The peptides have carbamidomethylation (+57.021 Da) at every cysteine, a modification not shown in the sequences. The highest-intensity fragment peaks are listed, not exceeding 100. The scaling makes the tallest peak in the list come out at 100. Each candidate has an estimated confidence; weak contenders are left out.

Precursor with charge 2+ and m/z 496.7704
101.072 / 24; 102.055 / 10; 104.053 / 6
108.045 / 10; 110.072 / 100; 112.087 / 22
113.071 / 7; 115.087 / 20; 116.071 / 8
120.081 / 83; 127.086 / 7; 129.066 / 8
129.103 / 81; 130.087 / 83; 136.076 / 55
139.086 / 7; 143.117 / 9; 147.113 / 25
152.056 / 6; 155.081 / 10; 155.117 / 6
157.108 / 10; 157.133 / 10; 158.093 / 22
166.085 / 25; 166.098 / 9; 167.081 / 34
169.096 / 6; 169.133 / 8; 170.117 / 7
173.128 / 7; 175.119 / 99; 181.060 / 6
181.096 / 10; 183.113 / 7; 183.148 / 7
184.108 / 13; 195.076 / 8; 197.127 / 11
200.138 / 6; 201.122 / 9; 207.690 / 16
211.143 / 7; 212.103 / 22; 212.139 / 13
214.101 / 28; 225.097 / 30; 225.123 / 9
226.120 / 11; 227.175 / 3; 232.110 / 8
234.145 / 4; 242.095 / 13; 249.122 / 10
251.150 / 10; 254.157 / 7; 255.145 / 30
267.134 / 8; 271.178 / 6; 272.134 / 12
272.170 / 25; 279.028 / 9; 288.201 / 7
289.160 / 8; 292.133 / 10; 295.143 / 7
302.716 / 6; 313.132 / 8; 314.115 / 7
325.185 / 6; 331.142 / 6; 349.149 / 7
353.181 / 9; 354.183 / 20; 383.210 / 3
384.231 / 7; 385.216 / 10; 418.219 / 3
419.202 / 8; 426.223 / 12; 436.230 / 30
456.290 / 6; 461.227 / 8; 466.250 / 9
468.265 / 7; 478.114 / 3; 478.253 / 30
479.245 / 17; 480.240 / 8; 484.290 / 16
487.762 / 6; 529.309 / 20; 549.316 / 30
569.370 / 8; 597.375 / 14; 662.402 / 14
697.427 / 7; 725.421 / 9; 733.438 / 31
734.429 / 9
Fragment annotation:
175.12 → y1
289.16 → y2
436.23 → y3
549.32 → y4
662.40 → y5
733.44 → y6
331.14 → b3
157.11 → y1-H2O
158.09 → y1-NH3
272.13 → y2-NH3
418.22 → y3-H2O
419.20 → y3-NH3
242.10 → b2-H2O
313.13 → b3-H2O
314.12 → b3-NH3
426.22 → b4-H2O
101.07 → a1
232.11 → a2
487.76 → prec-H2O 2+
104.05 → immonium M
112.09 → immonium R-NH3
120.08 → immonium F
Call: QMALIFNR, very high, 99%
PTMs: none; Formula: C44H73N13O11S; Theoretical neutral mass: 991.5273 Da; Precursor mass error: -1.1 ppm; Bond coverage: 6 of 7; Protein match: alcohol dehydrogenase (NADP(+)) (NCU08402, Q7SC51); Location: 295-302; Organism: Neurospora crassa; Observed mass: 991.526 Da

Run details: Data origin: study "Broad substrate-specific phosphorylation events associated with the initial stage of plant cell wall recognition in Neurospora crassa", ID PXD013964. Taxonomy: Neurospora crassa. Cleaved with trypsin. Acquisition was done on Q Exactive.